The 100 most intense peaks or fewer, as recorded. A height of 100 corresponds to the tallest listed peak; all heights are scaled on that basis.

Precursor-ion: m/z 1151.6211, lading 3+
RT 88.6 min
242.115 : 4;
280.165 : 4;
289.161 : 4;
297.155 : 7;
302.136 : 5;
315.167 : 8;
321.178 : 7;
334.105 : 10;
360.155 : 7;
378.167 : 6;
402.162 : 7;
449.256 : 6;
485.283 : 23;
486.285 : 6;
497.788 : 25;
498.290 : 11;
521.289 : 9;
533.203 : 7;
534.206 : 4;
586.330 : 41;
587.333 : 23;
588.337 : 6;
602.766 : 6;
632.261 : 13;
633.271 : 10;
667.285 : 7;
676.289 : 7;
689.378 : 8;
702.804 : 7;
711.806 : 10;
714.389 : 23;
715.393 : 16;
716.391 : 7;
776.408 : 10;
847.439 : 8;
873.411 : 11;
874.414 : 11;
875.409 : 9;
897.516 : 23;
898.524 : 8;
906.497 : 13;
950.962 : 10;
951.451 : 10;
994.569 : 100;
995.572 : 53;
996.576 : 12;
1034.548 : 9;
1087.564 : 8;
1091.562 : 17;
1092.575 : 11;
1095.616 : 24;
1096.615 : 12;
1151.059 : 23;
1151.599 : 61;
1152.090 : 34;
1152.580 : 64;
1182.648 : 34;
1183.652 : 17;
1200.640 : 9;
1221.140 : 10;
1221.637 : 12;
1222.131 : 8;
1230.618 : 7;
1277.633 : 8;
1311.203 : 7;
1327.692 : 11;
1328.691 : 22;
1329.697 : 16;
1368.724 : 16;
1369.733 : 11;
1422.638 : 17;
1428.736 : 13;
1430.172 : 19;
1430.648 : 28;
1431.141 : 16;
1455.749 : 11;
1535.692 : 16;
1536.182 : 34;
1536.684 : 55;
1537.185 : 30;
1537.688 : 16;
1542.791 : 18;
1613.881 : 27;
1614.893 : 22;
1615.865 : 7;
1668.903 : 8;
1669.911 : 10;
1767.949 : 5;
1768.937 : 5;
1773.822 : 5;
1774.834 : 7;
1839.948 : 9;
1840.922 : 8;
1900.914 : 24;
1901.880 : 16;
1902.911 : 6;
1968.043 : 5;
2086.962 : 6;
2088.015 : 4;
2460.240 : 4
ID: ETFVLKDSPVRDLLPTVSSWSTPPPSSLAGLR
Confidence in the match: probable, 90%
Modifications: none
Elemental formula: C156H250N40O48
Bonds covered: 10 of 31
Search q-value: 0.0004
Protein's organism: Mus musculus
Neutral mass: 3451.841 Da
Fragment matches:
897.52 y9
449.26 y9^2+
994.57 y10 +P
497.79 y10^2+
1095.62 y11 +T
1182.65 y12 +S
1368.72 y13 +W
1455.75 y14 +S
1542.79 y15 +S
1839.95 y18 +PTV
378.17 b3 +ETF
1613.88 b14
906.50 b16^2+ +PT
360.16 b3-H2O
1034.55 b19-NH3^2+
1221.14 b22-H2O^2+
498.29 y10^2+ iso1
898.52 y9 iso1
995.57 y10 iso1
996.58 y10 iso2
1096.62 y11 iso1
1183.65 y12 iso1
1221.64 b22-H2O^2+ iso1
1222.13 b22-H2O^2+ iso2
1369.73 y13 iso1
1614.89 b14 iso1

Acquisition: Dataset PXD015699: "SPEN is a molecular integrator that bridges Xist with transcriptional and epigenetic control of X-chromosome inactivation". Source species: Mus musculus. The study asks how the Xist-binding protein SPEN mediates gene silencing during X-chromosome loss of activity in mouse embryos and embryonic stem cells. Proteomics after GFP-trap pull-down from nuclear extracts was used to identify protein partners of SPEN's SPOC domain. Sample details: material: nuclear extract; extract: GFP-trap immunoprecipitate. Protein cleavage by trypsin. Recorded with HCD fragmentation (instrument: Q Exactive HF-X).